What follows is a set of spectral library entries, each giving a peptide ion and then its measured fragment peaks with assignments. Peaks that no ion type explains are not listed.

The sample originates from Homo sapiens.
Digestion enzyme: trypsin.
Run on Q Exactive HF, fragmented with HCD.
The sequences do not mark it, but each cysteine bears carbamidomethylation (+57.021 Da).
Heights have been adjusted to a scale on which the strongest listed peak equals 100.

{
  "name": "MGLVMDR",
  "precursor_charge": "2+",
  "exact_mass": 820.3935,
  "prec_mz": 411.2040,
  "mz_values": [104.053, 143.118, 171.113, 175.119, 189.070, 270.181, 273.119, 290.146, 302.154, 404.159, 421.186, 520.254, 633.340, 690.360],
  "intensity_values": [68, 42, 7, 69, 38, 5, 15, 6, 7, 9, 41, 54, 14, 100],
  "ion": ["immonium M", "internal GL-CO", "internal GL", "y1", "b2", "internal GLV", "y2-NH3", "y2", "b3", "y3-NH3", "y3", "y4", "y5", "y6"]
}
Estimated confidence: 0.99

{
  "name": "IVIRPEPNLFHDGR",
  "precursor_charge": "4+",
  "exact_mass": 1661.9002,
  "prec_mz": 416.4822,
  "mz_values": [110.072, 120.081, 158.093, 175.119, 185.165, 212.103, 213.160, 227.103, 232.141, 242.617, 253.094, 270.193, 285.135, 347.168, 369.262, 478.240, 484.227, 496.288, 631.295, 707.383, 744.379],
  "intensity_values": [50, 86, 11, 32, 66, 20, 16, 10, 100, 58, 12, 12, 13, 37, 11, 10, 82, 34, 66, 54, 11],
  "ion": ["immonium H", "immonium F", "y1-NH3", "y1", "a2", "internal PN", "b2", "internal PE", "y2", "y4^2", "internal HD", "internal IR", "internal FH", "y3", "internal VIR", "y8^2", "y4", "internal IRPE", "y5", "b12-H2O^2", "y6"]
}
Estimated confidence: 0.99

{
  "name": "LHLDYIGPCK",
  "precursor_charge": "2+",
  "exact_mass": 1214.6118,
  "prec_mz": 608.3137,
  "mz_values": [110.072, 127.087, 129.102, 130.087, 136.076, 147.113, 155.082, 223.155, 251.150, 307.142, 315.112, 364.234, 366.177, 404.197, 461.217, 479.262, 551.770, 574.301, 737.365, 852.390, 965.473],
  "intensity_values": [77, 6, 24, 11, 30, 20, 7, 38, 100, 7, 9, 10, 19, 37, 64, 8, 19, 9, 7, 20, 29],
  "ion": ["immonium H", "internal GP-CO", "y1-H2O", "y1-NH3", "immonium Y", "y1", "internal GP", "a2", "b2", "y2", "internal GPC", "b3", "internal HLD", "y3", "y4", "b4", "y9^2", "y5", "y6", "y7", "y8"]
}
Estimated confidence: 0.99

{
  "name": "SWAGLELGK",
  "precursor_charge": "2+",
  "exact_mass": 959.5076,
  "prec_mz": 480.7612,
  "mz_values": [129.102, 130.086, 143.118, 147.113, 159.092, 171.113, 186.124, 204.134, 242.150, 243.134, 246.124, 274.119, 300.155, 317.218, 371.193, 413.241, 428.249, 446.261, 559.344, 616.367, 687.404],
  "intensity_values": [10, 6, 7, 11, 12, 12, 3, 32, 11, 7, 100, 37, 13, 37, 21, 2, 6, 11, 5, 26, 64],
  "ion": ["y1-H2O", "y1-NH3", "internal GL-CO", "y1", "immonium W", "internal GL", "y2-H2O", "y2", "internal AGL", "internal LE", "a2", "b2", "internal GLE", "y3", "internal AGLE", "internal GLEL", "y4-H2O", "y4", "y5", "y6", "y7"]
}
Estimated confidence: 0.99

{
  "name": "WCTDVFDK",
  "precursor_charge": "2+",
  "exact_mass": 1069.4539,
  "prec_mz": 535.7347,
  "mz_values": [120.081, 129.102, 130.086, 147.113, 159.092, 217.082, 244.129, 245.114, 262.086, 262.140, 316.150, 319.122, 347.118, 377.113, 409.208, 476.182, 508.277, 623.304, 724.352, 884.383],
  "intensity_values": [14, 17, 13, 22, 100, 5, 4, 4, 4, 27, 8, 6, 5, 17, 31, 5, 15, 10, 15, 16],
  "ion": ["immonium F", "y1-H2O", "y1-NH3", "y1", "immonium W", "internal TD", "y2-H2O", "y2-NH3", "internal CT", "y2", "internal TDV", "a2", "b2", "internal CTD", "y3", "internal CTDV", "y4", "y5", "y6", "y7"]
}
Estimated confidence: 0.99